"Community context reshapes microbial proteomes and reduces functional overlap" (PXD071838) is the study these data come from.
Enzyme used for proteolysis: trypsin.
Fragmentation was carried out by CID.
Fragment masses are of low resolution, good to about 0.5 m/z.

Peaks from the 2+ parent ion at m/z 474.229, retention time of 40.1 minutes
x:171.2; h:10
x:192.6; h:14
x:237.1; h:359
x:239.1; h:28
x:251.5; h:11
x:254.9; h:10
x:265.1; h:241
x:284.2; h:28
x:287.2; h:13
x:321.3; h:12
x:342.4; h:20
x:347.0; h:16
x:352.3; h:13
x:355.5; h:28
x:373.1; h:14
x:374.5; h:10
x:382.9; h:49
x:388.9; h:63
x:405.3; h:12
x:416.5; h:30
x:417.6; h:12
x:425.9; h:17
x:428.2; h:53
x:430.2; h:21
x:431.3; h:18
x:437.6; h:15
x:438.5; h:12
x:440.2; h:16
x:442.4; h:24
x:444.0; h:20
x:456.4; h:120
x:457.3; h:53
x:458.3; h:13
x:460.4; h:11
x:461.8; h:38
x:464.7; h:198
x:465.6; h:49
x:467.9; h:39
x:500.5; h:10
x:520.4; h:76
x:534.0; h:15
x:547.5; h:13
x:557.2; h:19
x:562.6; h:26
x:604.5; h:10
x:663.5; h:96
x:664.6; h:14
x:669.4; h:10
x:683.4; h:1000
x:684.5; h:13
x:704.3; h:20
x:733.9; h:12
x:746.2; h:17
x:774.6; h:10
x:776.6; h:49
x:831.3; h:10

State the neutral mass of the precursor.
With 1.00728 as the proton mass, (m/z − 1.00728) × 2 = 946.443 Da.

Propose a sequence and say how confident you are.
TYYFEPK (90%)

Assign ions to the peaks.
a2 (237.1) | b2 (265.1) | y5^2 (342.4) | b3 (428.2) | precursor-18^2 (464.7) | y4 (520.4) | y5 (683.4) | y5 13C (684.5)